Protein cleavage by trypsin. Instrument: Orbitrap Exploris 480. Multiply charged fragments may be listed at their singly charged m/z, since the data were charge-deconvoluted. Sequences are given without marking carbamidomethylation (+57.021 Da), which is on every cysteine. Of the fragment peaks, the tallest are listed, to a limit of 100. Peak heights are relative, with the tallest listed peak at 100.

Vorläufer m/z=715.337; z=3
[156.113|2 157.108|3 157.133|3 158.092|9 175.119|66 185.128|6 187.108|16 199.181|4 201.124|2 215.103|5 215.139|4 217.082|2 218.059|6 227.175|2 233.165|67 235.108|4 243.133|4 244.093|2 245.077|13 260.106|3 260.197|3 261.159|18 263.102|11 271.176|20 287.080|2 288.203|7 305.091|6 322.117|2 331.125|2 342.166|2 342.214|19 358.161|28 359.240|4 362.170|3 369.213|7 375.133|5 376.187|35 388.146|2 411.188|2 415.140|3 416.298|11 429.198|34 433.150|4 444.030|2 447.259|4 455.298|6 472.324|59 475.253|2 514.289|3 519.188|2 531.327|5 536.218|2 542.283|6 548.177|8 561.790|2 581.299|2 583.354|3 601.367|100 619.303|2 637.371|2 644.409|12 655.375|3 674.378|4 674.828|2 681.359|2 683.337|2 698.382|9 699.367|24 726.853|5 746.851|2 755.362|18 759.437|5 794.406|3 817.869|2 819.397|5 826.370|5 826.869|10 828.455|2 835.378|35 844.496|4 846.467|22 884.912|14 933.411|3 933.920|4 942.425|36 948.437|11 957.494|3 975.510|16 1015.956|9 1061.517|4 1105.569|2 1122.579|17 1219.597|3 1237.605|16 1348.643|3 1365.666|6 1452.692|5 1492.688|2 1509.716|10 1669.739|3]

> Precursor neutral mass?
Neutral mass = 3 × (m/z − 1.00728) = 2142.989 Da.

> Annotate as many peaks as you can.
y2: 260.197
y3: 416.298
y4: 531.327
y5: 644.409
y6: 759.437
y7: 846.467
y8: 975.510
y9: 1122.579
y9(2+): 561.790
y10: 1237.605
y10(2+): 619.303
y11: 1365.666
y11(2+): 683.337
y12: 1452.692
y12(2+): 726.853
y13: 1509.716
y13(2+): 755.362
y14: 1669.739
y14(2+): 835.378
y15(2+): 884.912
y16(2+): 942.425
y17(2+): 1015.956
b2: 261.159
b3: 376.187
b4: 475.253
y7-H2O: 828.455
y8-H2O: 957.494
y10-H2O: 1219.597
y11-NH3: 1348.643
y11-NH3(2+): 674.828
y13-NH3: 1492.688
y13-NH3(2+): 746.851
y14-H2O(2+): 826.370
y14-NH3(2+): 826.869
a2: 233.165
a4: 447.259
internal DV-CO: 187.108
internal DV: 215.103
internal ES: 217.082
internal CG: 218.059
internal FD-CO: 235.108
internal QD: 244.093
internal VC: 260.106
internal FD: 263.102
internal CGS-H2O: 287.080
internal CGS: 305.091
internal SQD: 331.125
internal FDV: 362.170
internal DVC: 375.133
internal GSQD: 388.146
internal CGSQ: 433.150

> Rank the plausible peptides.
LFDVCGSQDFESDLDRLK [99%]

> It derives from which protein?
DNA repair protein RAD50 (RAD50, Q92878), residues 629 to 646.